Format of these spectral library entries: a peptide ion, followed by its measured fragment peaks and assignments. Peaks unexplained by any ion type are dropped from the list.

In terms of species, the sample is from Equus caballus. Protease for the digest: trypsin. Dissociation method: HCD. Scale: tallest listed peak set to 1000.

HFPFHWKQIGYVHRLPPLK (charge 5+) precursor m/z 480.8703
147.113 : 337 y1
159.091 : 352 imm W
193.097 : 179 internal GY-CO
221.092 : 40 internal GY
257.140 : 707 a2
285.135 : 1000 b2
294.168 : 55 internal HR
315.182 : 49 internal WK
333.660 : 60 b5++
357.250 : 182 y3
364.180 : 55 b3-H2O
382.188 : 140 b3
430.777 : 176 y7++
443.242 : 62 internal WKQ
454.302 : 311 y4
490.746 : 44 b7++
501.260 : 57 a4
529.252 : 186 b4
556.300 : 38 internal YVHR
561.847 : 45 y9++
568.266 : 59 internal PFHW
581.834 : 49 y10-NH3++
590.354 : 297 y10++
611.989 : 59 b14+++
638.324 : 40 a5
646.900 : 55 y11++
666.316 : 163 b5
721.365 : 93 b11++
723.488 : 87 y6
860.553 : 172 y7
Reliability: near certain, 99%

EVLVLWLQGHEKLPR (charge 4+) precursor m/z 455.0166
159.091 : 1000 imm W
167.093 : 57 internal GH-CO
175.119 : 247 y1
185.165 : 580 internal VL-CO
195.088 : 162 internal GH
201.123 : 330 a2
211.107 : 76 b2-H2O
213.160 : 306 internal VL
229.118 : 229 b2
242.150 : 74 internal LQ
255.147 : 216 y2-NH3
267.109 : 63 internal HE
272.173 : 771 y2
300.171 : 302 internal LW
306.119 : 155 internal GHE-H2O
323.145 : 41 internal QGH
324.129 : 49 internal GHE
324.191 : 290 b3-H2O
326.243 : 44 internal LVL
342.202 : 281 b3
385.255 : 246 y3
390.229 : 265 y6++
418.740 : 290 y7++
423.260 : 129 b4-H2O
441.269 : 105 b4
473.764 : 388 y8-H2O++
474.258 : 655 y8-NH3++
482.769 : 249 y8++
513.350 : 442 y4
530.800 : 53 y9-NH3++
539.311 : 787 y9++
623.837 : 108 y10-NH3++
625.369 : 54 y5-NH3
632.351 : 399 y10++
642.392 : 539 y5
688.895 : 155 y11++
779.453 : 181 y6
836.472 : 604 y7
947.503 : 83 y8-NH3
964.533 : 278 y8
1077.619 : 131 y9
Reliability: near certain, 99%

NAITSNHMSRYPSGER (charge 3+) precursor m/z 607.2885
157.097 : 34 internal PS-CO
158.092 : 624 a2
175.119 : 341 y1
185.092 : 31 internal PS
186.087 : 392 b2
187.144 : 24 internal IT-CO
215.139 : 23 internal IT
252.108 : 26 internal NH
282.143 : 54 b3-NH3
299.172 : 130 b3
339.141 : 22 internal SNH
476.235 : 29 y8++
507.902 : 67 y13+++
541.757 : 87 y9++
545.266 : 150 y5
601.774 : 30 y10-NH3++
610.286 : 108 y10++
658.797 : 22 y11-NH3++
667.307 : 90 y11++
690.319 : 27 y6-H2O
702.314 : 69 y12-NH3++
708.330 : 106 y6
710.822 : 302 y12++
752.338 : 105 y13-H2O++
752.839 : 143 y13-NH3++
761.347 : 1000 y13++
808.881 : 31 y14-H2O++
809.382 : 58 y14-NH3++
809.877 : 74 y14-NH3++ iso1
817.891 : 369 y14++
853.408 : 60 y15++
934.439 : 143 y8-NH3
1065.470 : 103 y9-NH3
Reliability: near certain, 99%

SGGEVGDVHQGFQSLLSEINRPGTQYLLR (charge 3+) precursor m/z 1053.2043
145.063 : 67 b2
175.122 : 497 y1
202.086 : 206 b3
237.135 : 167 internal VH
244.093 : 110 internal GGE
266.124 : 173 internal HQ
272.124 : 88 internal VGD
303.130 : 134 a4
313.114 : 130 b4-H2O
331.124 : 560 b4
365.192 : 75 internal VHQ
402.199 : 119 a5
409.181 : 79 internal GDVH
412.181 : 78 b5-H2O
430.193 : 177 b5
584.230 : 151 b7-H2O
602.241 : 259 b7
665.884 : 158 y11++
683.298 : 82 b8-H2O
701.309 : 119 b8
773.922 : 118 y13++
810.373 : 119 a9
830.462 : 120 y14++
838.369 : 283 b9
887.004 : 84 y15++
930.520 : 202 y16++
947.531 : 364 y8
966.427 : 204 b10
994.552 : 167 y17++
1047.212 : 90 precursor-H2O+++
1047.537 : 241 precursor-NH3+++
1068.083 : 141 y18++
1087.597 : 70 y19-H2O++
1088.083 : 71 y19-NH3++
1096.596 : 1000 y19++
1151.615 : 92 y20-H2O++
1152.114 : 280 y20-NH3++
1160.625 : 659 y20++
1200.644 : 104 y10-NH3
1220.648 : 86 y21-NH3++
1229.160 : 659 y21++
1278.694 : 219 y22++
1336.212 : 71 y23++
1364.706 : 317 y24++
1529.801 : 71 y13-NH3
Reliability: near certain, 99%